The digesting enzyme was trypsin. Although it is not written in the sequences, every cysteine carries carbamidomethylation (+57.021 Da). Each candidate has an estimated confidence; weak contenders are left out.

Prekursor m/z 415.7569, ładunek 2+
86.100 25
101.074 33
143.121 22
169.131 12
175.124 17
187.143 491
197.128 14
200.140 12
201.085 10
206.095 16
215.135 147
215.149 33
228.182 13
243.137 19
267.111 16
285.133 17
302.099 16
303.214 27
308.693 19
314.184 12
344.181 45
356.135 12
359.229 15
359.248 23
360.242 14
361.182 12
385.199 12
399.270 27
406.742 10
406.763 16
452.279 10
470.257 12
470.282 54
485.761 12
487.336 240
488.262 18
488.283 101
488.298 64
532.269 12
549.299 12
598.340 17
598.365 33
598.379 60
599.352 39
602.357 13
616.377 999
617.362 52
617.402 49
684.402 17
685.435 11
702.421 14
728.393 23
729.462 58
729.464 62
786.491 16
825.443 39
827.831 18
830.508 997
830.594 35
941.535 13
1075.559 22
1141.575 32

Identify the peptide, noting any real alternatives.
TLEALRK
Posterior probability: 0.99

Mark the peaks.
187.143 -> a2 | 197.128 -> b2-H2O | 201.085 -> EA internal | 303.214 -> y2 | 308.693 -> y5^2 | 344.181 -> b3 | 399.270 -> y3-NH3 | 487.336 -> y4 | 598.365 -> y5-H2O | 599.352 -> y5-NH3 | 616.377 -> y5 | 684.402 -> b6 | 729.462 -> y6 | 830.508 -> prec

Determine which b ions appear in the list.
b3 and b6.

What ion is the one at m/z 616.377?
What appears at m/z 616.377 is y5, namely the last 5 residues (EALRK), charge 1+.

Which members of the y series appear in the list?
y2, y4, y5 and y6.